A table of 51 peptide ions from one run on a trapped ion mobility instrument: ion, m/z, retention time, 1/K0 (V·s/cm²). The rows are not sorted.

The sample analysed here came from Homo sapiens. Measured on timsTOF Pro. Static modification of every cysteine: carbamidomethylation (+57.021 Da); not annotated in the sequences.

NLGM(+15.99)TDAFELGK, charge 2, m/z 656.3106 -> 1/K0 0.952, RT 51.5 min
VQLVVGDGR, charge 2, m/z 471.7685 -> 1/K0 0.830, RT 35.9 min
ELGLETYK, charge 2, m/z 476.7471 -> 1/K0 0.831, RT 40.5 min
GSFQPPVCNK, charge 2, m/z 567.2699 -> 1/K0 0.870, RT 31.5 min
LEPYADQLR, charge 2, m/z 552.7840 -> 1/K0 0.863, RT 39.9 min
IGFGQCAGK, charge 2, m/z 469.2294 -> 1/K0 0.801, RT 27.2 min
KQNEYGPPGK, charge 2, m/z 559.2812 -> 1/K0 0.846, RT 8.7 min
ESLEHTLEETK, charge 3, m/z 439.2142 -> 1/K0 0.768, RT 34.0 min
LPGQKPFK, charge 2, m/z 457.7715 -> 1/K0 0.815, RT 20.6 min
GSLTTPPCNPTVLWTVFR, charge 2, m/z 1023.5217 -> 1/K0 1.168, RT 92.5 min
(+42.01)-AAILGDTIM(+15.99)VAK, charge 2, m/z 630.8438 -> 1/K0 0.975, RT 84.4 min
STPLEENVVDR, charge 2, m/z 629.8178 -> 1/K0 0.921, RT 39.4 min
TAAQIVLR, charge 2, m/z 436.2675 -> 1/K0 0.785, RT 33.1 min
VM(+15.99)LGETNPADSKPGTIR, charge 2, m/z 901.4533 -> 1/K0 1.130, RT 36.3 min
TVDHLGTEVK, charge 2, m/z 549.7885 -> 1/K0 0.879, RT 22.2 min
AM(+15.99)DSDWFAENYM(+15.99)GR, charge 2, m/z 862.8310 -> 1/K0 1.043, RT 54.4 min
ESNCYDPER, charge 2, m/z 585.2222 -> 1/K0 0.859, RT 19.4 min
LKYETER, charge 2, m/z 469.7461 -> 1/K0 0.817, RT 11.0 min
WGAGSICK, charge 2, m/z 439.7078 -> 1/K0 0.764, RT 30.1 min
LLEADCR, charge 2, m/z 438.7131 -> 1/K0 0.797, RT 42.3 min
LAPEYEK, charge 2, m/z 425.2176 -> 1/K0 0.785, RT 21.0 min
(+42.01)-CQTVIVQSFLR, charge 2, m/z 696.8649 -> 1/K0 0.946, RT 62.4 min
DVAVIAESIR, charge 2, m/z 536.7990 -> 1/K0 0.890, RT 55.9 min
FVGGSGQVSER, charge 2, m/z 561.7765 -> 1/K0 0.874, RT 23.7 min
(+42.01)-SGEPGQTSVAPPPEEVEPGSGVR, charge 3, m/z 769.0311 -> 1/K0 0.918, RT 54.8 min
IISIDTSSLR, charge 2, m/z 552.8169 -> 1/K0 0.910, RT 65.0 min
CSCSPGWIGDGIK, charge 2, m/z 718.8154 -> 1/K0 0.981, RT 50.0 min
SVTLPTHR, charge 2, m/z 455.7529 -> 1/K0 0.818, RT 22.2 min
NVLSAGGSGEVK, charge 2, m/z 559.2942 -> 1/K0 0.885, RT 32.4 min
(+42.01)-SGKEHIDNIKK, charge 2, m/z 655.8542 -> 1/K0 0.966, RT 32.2 min
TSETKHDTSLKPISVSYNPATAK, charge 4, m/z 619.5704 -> 1/K0 0.926, RT 37.0 min
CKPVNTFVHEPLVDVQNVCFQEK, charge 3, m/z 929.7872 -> 1/K0 1.000, RT 63.3 min
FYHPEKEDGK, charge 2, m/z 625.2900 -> 1/K0 0.916, RT 14.4 min
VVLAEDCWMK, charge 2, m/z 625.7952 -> 1/K0 0.923, RT 56.3 min
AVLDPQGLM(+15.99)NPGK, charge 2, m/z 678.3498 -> 1/K0 0.970, RT 44.9 min
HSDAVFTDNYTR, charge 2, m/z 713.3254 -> 1/K0 0.993, RT 32.5 min
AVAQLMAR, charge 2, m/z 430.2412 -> 1/K0 0.796, RT 31.4 min
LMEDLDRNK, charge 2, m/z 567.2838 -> 1/K0 0.888, RT 26.6 min
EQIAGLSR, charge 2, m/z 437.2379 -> 1/K0 0.801, RT 28.5 min
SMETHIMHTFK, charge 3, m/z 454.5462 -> 1/K0 0.768, RT 33.5 min
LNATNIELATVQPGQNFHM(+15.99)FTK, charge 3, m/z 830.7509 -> 1/K0 1.037, RT 65.4 min
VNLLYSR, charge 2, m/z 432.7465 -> 1/K0 0.793, RT 39.4 min
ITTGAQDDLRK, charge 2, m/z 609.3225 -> 1/K0 0.925, RT 20.3 min
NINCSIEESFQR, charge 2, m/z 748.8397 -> 1/K0 0.992, RT 47.8 min
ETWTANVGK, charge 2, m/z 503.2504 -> 1/K0 0.825, RT 31.4 min
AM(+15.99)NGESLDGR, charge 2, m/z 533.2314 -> 1/K0 0.835, RT 15.0 min
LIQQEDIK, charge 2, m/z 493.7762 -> 1/K0 0.851, RT 28.5 min
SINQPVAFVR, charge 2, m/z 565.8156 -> 1/K0 0.885, RT 46.9 min
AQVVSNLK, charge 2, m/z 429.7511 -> 1/K0 0.800, RT 22.2 min
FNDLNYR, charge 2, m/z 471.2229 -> 1/K0 0.830, RT 32.8 min
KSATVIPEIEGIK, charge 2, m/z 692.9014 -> 1/K0 0.991, RT 42.9 min